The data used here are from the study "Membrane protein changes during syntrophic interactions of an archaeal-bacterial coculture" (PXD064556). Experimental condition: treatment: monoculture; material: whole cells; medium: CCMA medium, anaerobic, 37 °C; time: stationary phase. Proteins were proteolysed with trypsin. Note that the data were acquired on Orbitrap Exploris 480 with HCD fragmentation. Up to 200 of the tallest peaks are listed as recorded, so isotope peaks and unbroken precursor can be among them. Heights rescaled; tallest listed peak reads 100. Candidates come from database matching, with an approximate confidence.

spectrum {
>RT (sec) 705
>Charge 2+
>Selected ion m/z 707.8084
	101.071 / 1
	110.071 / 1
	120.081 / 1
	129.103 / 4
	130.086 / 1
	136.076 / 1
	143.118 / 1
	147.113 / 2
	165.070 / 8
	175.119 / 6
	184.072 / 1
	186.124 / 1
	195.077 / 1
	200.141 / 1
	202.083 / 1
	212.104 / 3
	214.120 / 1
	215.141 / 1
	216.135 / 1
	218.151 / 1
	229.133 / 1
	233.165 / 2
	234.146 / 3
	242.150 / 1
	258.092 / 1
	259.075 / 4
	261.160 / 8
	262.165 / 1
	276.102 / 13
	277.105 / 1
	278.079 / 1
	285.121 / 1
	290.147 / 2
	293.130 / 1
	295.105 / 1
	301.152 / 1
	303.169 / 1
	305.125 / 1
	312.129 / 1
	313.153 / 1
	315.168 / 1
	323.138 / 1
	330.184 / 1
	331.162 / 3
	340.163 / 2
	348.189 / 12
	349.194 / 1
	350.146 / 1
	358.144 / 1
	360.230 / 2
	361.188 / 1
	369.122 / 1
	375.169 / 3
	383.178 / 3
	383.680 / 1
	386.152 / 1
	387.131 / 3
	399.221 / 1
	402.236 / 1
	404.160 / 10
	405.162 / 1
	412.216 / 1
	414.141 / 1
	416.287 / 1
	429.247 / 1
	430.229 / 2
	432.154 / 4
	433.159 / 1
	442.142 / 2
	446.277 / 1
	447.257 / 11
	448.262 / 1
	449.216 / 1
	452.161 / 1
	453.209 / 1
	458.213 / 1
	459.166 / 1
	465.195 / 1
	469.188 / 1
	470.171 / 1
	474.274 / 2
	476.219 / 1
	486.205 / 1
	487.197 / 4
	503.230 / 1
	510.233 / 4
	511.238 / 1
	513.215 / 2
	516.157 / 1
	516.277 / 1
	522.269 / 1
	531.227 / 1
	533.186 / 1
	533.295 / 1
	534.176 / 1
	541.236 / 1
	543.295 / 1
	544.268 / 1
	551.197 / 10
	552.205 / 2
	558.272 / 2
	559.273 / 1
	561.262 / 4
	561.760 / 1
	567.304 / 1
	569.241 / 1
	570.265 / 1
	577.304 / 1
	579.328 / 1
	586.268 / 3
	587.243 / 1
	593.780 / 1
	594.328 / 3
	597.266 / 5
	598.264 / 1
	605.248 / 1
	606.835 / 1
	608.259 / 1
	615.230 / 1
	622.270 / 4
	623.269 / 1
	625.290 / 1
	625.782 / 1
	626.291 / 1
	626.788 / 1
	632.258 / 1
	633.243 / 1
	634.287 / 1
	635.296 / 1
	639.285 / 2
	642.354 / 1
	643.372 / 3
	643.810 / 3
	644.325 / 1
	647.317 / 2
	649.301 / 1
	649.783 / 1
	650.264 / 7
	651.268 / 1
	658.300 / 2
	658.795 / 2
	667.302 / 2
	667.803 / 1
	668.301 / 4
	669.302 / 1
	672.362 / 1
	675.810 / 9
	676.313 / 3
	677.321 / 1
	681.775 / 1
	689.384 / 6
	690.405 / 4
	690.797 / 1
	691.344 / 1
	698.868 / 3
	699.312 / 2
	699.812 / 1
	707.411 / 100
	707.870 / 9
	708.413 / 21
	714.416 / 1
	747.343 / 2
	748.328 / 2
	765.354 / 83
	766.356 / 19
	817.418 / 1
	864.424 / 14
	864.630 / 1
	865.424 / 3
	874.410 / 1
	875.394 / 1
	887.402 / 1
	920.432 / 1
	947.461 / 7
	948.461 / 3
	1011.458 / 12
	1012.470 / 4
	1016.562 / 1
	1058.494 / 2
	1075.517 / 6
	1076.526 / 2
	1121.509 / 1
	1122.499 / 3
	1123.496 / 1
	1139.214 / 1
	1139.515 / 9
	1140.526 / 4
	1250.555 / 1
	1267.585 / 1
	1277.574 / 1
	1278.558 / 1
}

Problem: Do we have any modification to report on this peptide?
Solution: Affirmative: oxidation on M1 and oxidation on M4.

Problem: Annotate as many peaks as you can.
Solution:
| m/z | ion |
|---|---|
| 175.119 | y1 |
| 290.147 | y2 |
| 453.209 | y3 |
| 510.233 | y4 |
| 597.266 | y5 |
| 668.301 | y6 |
| 765.354 | y7 |
| 383.178 | y7 2+ |
| 864.424 | y8 |
| 1011.458 | y9 |
| 1139.515 | y10 |
| 570.265 | y10 2+ |
| 1267.585 | y11 |
| 634.287 | y11 2+ |
| 276.102 | b2 |
| 404.160 | b3 |
| 551.197 | b4 |
| 650.264 | b5 |
| 747.343 | y7-H2O |
| 748.328 | y7-NH3 |
| 947.461 | y9-CH4SO |
| 1075.517 | y10-CH4SO |
| 1121.509 | y10-H2O |
| 1122.499 | y10-NH3 |
| 561.262 | y10-H2O 2+ |
| 1250.555 | y11-NH3 |
| 625.290 | y11-H2O 2+ |
| 625.782 | y11-NH3 2+ |
| 212.104 | b2-CH4SO |
| 258.092 | b2-H2O |
| 259.075 | b2-NH3 |
| 340.163 | b3-CH4SO |
| 386.152 | b3-H2O |
| 387.131 | b3-NH3 |
| 487.197 | b4-CH4SO |
| 533.186 | b4-H2O |
| 586.268 | b5-CH4SO |
| 632.258 | b5-H2O |
| 633.243 | b5-NH3 |
| 622.270 | a5 |
| 675.810 | precursor-CH4SO 2+ |
| 313.153 | int(PASG) |
| 375.169 | int(QM(ox)V) |
| 476.219 | int(PASGY) |
| 503.230 | int(QQM(ox)V) |
| 101.071 | Imm-Q |
| 136.076 | Imm-Y |
| 277.105 | b2 M+1 |
| 383.680 | y7 2+ M+1 |
| 405.162 | b3 M+1 |
| 511.238 | y4 M+1 |
| 552.205 | b4 M+1 |
| 561.760 | y10-H2O 2+ M+1 |
| 598.264 | y5 M+1 |
| 623.269 | a5 M+1 |
| 651.268 | b5 M+1 |
| 669.302 | y6 M+1 |
| 676.313 | precursor-CH4SO 2+ M+1 |
| 766.356 | y7 M+1 |
| 865.424 | y8 M+1 |
| 948.461 | y9-CH4SO M+1 |
| 1012.470 | y9 M+1 |
| 1076.526 | y10-CH4SO M+1 |
| 1123.496 | y10-NH3 M+1 |
| 1140.526 | y10 M+1 |

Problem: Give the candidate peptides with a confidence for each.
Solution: M(ox)QQM(ox)VPASGYDR
Chance of being right: 0.99
Other possibilities: -